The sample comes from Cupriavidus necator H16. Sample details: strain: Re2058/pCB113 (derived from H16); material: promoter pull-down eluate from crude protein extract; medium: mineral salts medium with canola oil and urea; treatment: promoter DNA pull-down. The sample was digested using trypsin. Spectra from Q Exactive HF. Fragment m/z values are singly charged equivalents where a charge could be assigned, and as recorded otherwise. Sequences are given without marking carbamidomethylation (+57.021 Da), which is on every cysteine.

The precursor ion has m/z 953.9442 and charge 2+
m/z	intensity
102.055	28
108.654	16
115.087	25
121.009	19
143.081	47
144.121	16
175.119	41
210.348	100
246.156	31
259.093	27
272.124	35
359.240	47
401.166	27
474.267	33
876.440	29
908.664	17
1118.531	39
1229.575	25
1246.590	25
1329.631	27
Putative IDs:
#1 AAEELM[Oxidation]QNQSSDLDLAR (confidence 99%)
Monoisotopic mass: 1905.8738 Da
Matched intensity: 68%
Bond coverage: 9 of 16
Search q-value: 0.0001
Organism: Cupriavidus necator
Residues whose order the peaks leave open: L5-M6, Q7-Q9, S10-L13
Assigned peaks:
102.055	28	E immonium
108.654	16	n/a
115.087	25	a2
121.009	19	n/a
143.081	47	b2
144.121	16	n/a
175.119	41	y1
210.348	100	n/a
246.156	31	y2
259.093	27	int(EE)
272.124	35	b3
359.240	47	y3
401.166	27	b4
474.267	33	y4
876.440	29	y8
908.664	17	n/a
1118.531	39	n/a
1229.575	25	y11-NH3
1246.590	25	y11
1329.631	27	y12-CH4SO